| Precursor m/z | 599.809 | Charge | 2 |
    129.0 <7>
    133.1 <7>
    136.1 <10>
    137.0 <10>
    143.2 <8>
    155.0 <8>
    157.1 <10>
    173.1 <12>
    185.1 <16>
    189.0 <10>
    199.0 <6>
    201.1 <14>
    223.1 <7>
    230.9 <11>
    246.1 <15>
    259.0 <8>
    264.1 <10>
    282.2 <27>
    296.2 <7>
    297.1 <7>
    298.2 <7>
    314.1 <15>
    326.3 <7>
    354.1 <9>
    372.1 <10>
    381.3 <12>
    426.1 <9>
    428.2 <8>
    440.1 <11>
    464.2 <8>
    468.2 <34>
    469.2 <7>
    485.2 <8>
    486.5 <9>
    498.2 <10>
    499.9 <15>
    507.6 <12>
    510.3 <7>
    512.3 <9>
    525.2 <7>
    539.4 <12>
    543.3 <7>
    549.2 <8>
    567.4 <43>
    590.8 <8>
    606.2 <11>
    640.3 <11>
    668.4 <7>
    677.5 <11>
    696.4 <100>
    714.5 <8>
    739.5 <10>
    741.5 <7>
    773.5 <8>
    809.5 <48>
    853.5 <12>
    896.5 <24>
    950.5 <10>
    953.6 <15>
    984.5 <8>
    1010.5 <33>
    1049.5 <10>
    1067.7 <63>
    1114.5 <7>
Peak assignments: 185.1 is y1 +R(+10), 282.2 is y2 +P, 381.3 is y3 +V, 468.2 is y4 +S, 567.4 is y5 +V, 696.4 is y6 +E, 809.5 is y7 +I, 896.5 is y8 +S, 953.6 is y9 +G, 1010.5 is y10 +G, 1067.7 is y11 +G, 189.0 is b2 +MG, 246.1 is b3 +G, 264.1 is y2-H2O, 1049.5 is y11-H2O, 372.1 is b5-H2O, 485.2 is b6-H2O, 590.8 is p-H2O++, 469.2 is y4 isotope
Rank 1: MGGGSIEVSVPR(+10), confident
Organism: Homo sapiens | Measured neutral mass: 1197.603 Da

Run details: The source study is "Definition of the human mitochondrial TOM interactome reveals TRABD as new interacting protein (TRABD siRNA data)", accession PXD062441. Biological source: Homo sapiens. The sample: strain: HEK293 Flp-In T-REx; material: whole cell lysate; medium: SILAC DMEM high glucose with 10% dialyzed FBS; time: 72 h after siRNA transfection; silac mix: TRABD siRNA versus non-targeting siRNA. Peptides were produced with trypsin as the protease. For these measurements the instrument was Orbitrap Ascend and fragmentation was done by HCD. Fragment masses are of low resolution, good to about 0.5 m/z.